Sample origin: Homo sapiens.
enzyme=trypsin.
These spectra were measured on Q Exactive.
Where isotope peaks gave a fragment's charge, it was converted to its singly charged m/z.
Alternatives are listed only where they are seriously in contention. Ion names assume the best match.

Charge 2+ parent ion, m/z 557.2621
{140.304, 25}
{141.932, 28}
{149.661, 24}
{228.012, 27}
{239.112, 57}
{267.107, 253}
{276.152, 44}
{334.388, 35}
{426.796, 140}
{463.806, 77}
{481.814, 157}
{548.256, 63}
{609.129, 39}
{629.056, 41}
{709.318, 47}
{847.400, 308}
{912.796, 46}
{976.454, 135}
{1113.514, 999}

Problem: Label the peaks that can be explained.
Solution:
y2: 276.152
y7: 847.400
y8: 976.454
b2: 267.107
b6: 709.318
a2: 239.112
precursor-H2O^2+: 548.256

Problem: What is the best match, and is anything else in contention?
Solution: HETVNQEEK - 99%

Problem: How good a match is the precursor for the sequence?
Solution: Calculated m/z: 557.2622; error: -0.2 ppm.

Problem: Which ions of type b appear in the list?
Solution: b2 and b6.

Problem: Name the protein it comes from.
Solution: Ephrin-B1 (EFNB1, P98172), residues 209 to 217.